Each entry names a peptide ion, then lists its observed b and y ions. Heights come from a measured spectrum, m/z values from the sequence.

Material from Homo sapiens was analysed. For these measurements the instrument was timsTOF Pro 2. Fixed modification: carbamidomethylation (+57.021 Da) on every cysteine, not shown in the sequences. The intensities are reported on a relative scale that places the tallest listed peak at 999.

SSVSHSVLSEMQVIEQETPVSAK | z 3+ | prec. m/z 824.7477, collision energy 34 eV
[305.182, 773] y3
[404.250, 636] y4
[498.231, 345] b5
[501.303, 820] y5
[507.249, 999] b10++
[551.293, 636] y10++
[572.769, 975] b11++
[585.263, 404] b6
[600.827, 89] y11++
[602.351, 934] y6
[636.798, 928] b12++
[664.856, 708] y12++
[684.331, 684] b7
[686.332, 826] b13++
[731.393, 547] y7
[742.874, 404] b14++
[794.898, 434] y14++
[797.415, 583] b8
[807.396, 488] b15++
[859.452, 399] y8
[884.447, 874] b9
[935.946, 577] b17++
[986.470, 630] b18++
[988.495, 963] y9
[1013.490, 535] b10
[1084.531, 351] b20++
[1101.579, 820] y10
[1128.047, 363] b21++
[1144.530, 309] b11
[1200.647, 696] y11
[1272.589, 654] b12
[1371.657, 315] b13
[1613.784, 571] b15

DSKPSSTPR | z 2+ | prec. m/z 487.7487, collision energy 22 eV
[331.161, 308] b3
[428.214, 281] b4
[460.251, 306] y4
[644.336, 999] y6
[772.431, 199] y7

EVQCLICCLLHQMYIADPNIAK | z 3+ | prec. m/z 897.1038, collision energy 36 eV
[229.118, 518] b2
[357.177, 448] b3
[445.277, 311] y4
[517.208, 365] b4
[542.330, 614] y5
[630.292, 535] b5
[632.324, 514] y11++
[657.357, 423] y6
[700.853, 332] y12++
[728.394, 336] y7
[743.376, 394] b6
[757.395, 514] y13++
[777.865, 659] b12++
[813.937, 344] y14++
[841.478, 738] y8
[843.385, 286] b13++
[893.953, 526] y15++
[903.406, 667] b7
[973.968, 999] y16++
[1004.541, 448] y9
[1016.977, 750] b16++
[1030.510, 158] y17++
[1087.052, 311] y18++
[1167.067, 469] y19++
[1231.097, 410] y20++

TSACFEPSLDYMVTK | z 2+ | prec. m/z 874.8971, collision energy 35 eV
[248.160, 354] y2
[347.229, 279] y3
[420.155, 177] b4
[478.269, 338] y4
[567.223, 325] b5
[641.333, 338] y5
[696.266, 663] b6
[756.360, 214] y6
[793.319, 124] b7
[869.444, 313] y7
[956.476, 232] y8
[993.435, 239] b9
[1053.529, 999] y9
[1182.571, 359] y10
[1329.640, 258] y11
[1402.565, 104] b12
[1489.670, 127] y12

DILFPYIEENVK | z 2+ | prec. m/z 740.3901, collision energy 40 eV
[229.118, 497] b2
[342.202, 631] b3
[360.224, 542] y3
[489.267, 532] y4
[489.271, 636] b4
[618.309, 428] y5
[731.393, 561] y6
[894.457, 418] y7
[991.509, 999] y8
[991.513, 879] b8
[1138.578, 547] y9
[1251.662, 313] y10

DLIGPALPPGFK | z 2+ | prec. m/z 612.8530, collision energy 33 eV
[448.255, 556] y4
[545.308, 999] y5
[567.314, 361] b6
[658.392, 311] y6
[729.429, 274] y7
[826.482, 626] y8
[874.503, 394] b9
[883.504, 576] y9
[931.525, 253] b10
[996.588, 369] y10

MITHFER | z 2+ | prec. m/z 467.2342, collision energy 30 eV
[451.230, 999] y3
[483.238, 665] b4
[588.289, 474] y4
[630.307, 393] b5
[689.337, 944] y5
[802.421, 159] y6